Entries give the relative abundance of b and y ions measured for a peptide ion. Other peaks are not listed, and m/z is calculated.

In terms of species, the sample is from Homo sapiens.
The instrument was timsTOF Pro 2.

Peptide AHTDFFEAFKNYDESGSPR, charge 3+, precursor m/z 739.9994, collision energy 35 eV
add_peak(747.327, 999) [y7]
add_peak(1024.433, 897) [y9]
add_peak(425.178, 829) [b4]
add_peak(910.390, 760) [y8]
add_peak(272.172, 715) [y2]
add_peak(310.151, 443) [b3]
add_peak(685.820, 420) [y12^2]
add_peak(576.768, 409) [y10^2]
add_peak(954.924, 363) [y16^2]
add_peak(632.300, 318) [y6]
add_peak(919.394, 307) [b8]
add_peak(793.849, 284) [b13^2]
add_peak(650.302, 261) [y11^2]
add_peak(209.103, 250) [b2]
add_peak(654.804, 250) [b11^2]
add_peak(719.315, 250) [b6]
add_peak(1005.447, 238) [y17^2]
add_peak(424.682, 136) [b7^2]
add_peak(572.246, 114) [b5]
add_peak(1152.528, 114) [y10]

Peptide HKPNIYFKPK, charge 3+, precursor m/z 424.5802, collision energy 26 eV
add_peak(372.261, 999) [y3]
add_peak(682.392, 938) [y5]
add_peak(900.473, 815) [b7]
add_peak(266.161, 645) [b2]
add_peak(519.329, 599) [y4]
add_peak(503.790, 538) [y8^2]
add_peak(477.257, 430) [b4]
add_peak(590.341, 384) [b5]
add_peak(753.404, 384) [b6]
add_peak(239.132, 154) [b4^2]

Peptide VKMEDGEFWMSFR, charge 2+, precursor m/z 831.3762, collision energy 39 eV
add_peak(1434.582, 999) [y11]
add_peak(1059.472, 966) [y8]
add_peak(540.260, 868) [y4]
add_peak(1303.541, 811) [y10]
add_peak(1174.499, 631) [y9]
add_peak(936.413, 573) [b8]
add_peak(603.281, 557) [b5]
add_peak(409.219, 549) [y3]
add_peak(488.254, 459) [b4]
add_peak(873.408, 434) [y6]
add_peak(359.211, 418) [b3]
add_peak(1122.492, 418) [b9]
add_peak(726.339, 393) [y5]
add_peak(228.171, 377) [b2]
add_peak(789.345, 360) [b7]
add_peak(660.302, 262) [b6]
add_peak(1487.633, 197) [b12]
add_peak(322.187, 172) [y2]
add_peak(1002.450, 82) [y7]
add_peak(1253.533, 82) [b10]

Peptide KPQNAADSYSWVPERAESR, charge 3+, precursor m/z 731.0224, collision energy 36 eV
add_peak(725.358, 999) [b7]
add_peak(919.427, 747) [y16^2]
add_peak(862.405, 681) [y15^2]
add_peak(983.456, 570) [y17^2]
add_peak(1031.983, 514) [y18^2]
add_peak(965.458, 504) [b17^2]
add_peak(354.214, 430) [b3]
add_peak(422.717, 420) [y7^2]
add_peak(1248.564, 392) [b11]
add_peak(1347.633, 383) [b12]
add_peak(262.151, 261) [y2]
add_peak(674.320, 252) [b12^2]
add_peak(826.887, 233) [y14^2]
add_peak(975.453, 233) [b9]
add_peak(865.418, 224) [b15^2]
add_peak(374.191, 140) [y6^2]
add_peak(462.231, 103) [y4]
add_peak(733.855, 103) [y12^2]
add_peak(844.427, 103) [y7]
add_peak(618.332, 93) [y5]

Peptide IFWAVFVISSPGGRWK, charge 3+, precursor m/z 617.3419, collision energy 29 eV
add_peak(617.341, 999) [y11^2]
add_peak(617.345, 838) [b5]
add_peak(518.276, 203) [b4]
add_peak(394.214, 120) [y7^2]
add_peak(787.421, 83) [y7]
add_peak(759.417, 38) [b14^2]
add_peak(1063.598, 38) [b9]

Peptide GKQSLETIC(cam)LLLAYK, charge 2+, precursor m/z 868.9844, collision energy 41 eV
add_peak(381.213, 999) [y3]
add_peak(1243.672, 672) [b11]
add_peak(744.389, 647) [b7]
add_peak(310.176, 557) [y2]
add_peak(494.297, 508) [y4]
add_peak(643.341, 467) [b6]
add_peak(607.381, 459) [y5]
add_peak(401.214, 418) [b4]
add_peak(880.496, 393) [y7]
add_peak(1094.628, 393) [y9]
add_peak(314.182, 352) [b3]
add_peak(514.298, 352) [b5]
add_peak(1356.755, 344) [b12]
add_peak(1223.670, 303) [y10]
add_peak(720.465, 295) [y6]
add_peak(1423.786, 287) [y12]
add_peak(1551.845, 205) [y13]
add_peak(1590.856, 188) [b14]
add_peak(1336.755, 180) [y11]
add_peak(1130.587, 98) [b10]
add_peak(993.580, 90) [y8]
add_peak(1017.503, 90) [b9]
add_peak(1427.793, 82) [b13]

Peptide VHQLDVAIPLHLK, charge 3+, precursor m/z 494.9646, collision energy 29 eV
add_peak(607.393, 999) [y5]
add_peak(692.373, 684) [b6]
add_peak(397.256, 460) [y3]
add_peak(791.514, 375) [y7]
add_peak(237.135, 279) [b2]
add_peak(365.193, 254) [b3]
add_peak(593.304, 254) [b5]
add_peak(478.277, 230) [b4]
add_peak(612.348, 176) [b11^2]
add_peak(260.197, 164) [y2]
add_peak(763.410, 151) [b7]
add_peak(720.477, 67) [y6]
add_peak(510.340, 61) [y4]

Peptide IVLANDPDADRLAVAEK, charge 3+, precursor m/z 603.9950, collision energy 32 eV
add_peak(592.817, 999) [y11^2]
add_peak(742.871, 479) [y14^2]
add_peak(1184.627, 459) [y11]
add_peak(544.291, 419) [y10^2]
add_peak(909.468, 378) [b9]
add_peak(511.324, 371) [b5]
add_peak(446.261, 351) [y4]
add_peak(326.244, 338) [b3]
add_peak(972.547, 317) [y9]
add_peak(799.413, 297) [y15^2]
add_peak(276.155, 283) [y2]
add_peak(650.331, 270) [y12^2]
add_peak(347.193, 257) [y3]
add_peak(848.947, 223) [y16^2]
add_peak(517.298, 216) [y5]
add_peak(630.382, 209) [y6]
add_peak(838.430, 189) [b8]
add_peak(213.160, 175) [b2]
add_peak(486.777, 169) [y9^2]
add_peak(1299.654, 169) [y12]
add_peak(786.483, 142) [y7]
add_peak(1087.574, 81) [y10]
add_peak(707.352, 67) [y13^2]